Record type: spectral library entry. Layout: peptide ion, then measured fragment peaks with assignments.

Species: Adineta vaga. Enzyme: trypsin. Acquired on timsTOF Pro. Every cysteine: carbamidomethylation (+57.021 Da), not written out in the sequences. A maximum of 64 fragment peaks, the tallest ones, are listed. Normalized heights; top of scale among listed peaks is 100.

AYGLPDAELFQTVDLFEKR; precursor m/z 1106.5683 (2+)
292.130 3 b3
377.218 3 a4
405.213 2 b4
692.408 3 y5
807.439 2 y6
817.366 2 b8
930.457 2 b9
989.512 2 y17++
1007.552 3 y8
1135.610 2 y9
1282.675 2 y10
1395.761 1 y11
1595.848 1 y13
1807.926 16 y15
1921.001 2 y16
1978.025 4 y17
2194.119 3
2210.240 1
2212.130 100 parent
3317.697 27
5000.000 4
Assignment confidence: very high, 99%

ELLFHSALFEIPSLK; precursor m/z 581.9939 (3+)
223.648 4
243.132 5 b2
280.164 4
316.188 4
376.664 4
398.216 8
410.223 5
417.252 4
426.273 5 y4-H2O
429.691 5
444.283 100 y4
517.245 5
519.593 4
528.294 14
539.355 4 y5-H2O
548.273 9
556.289 6
557.368 47 y5
578.355 4
594.343 4
596.273 4
603.760 4
603.834 5
615.357 6
621.348 11 y11++
622.334 17 b5-H2O
622.373 4
640.346 9 b5
641.378 4
667.320 6
668.382 20
670.371 5
685.328 4
686.414 49 y6
687.372 4
691.353 14
692.373 7
693.317 4
694.852 5
694.884 8 y12++
700.379 4
709.369 35 b6-H2O
719.274 4
727.380 5 b6
752.414 10
762.392 26
762.415 5
770.416 4 a7
780.404 60 b7-H2O
791.433 5
798.421 18 b7
833.477 76 y7
865.499 4
866.496 8
893.487 49 b8-H2O
911.500 16 b8
946.558 5 y8
1017.613 4 y9
1041.558 7
1104.643 16 y10
1169.597 5 b10-H2O
1170.587 6
1223.684 9 y11-H2O
1501.833 21 y13
Assignment confidence: very high, 99%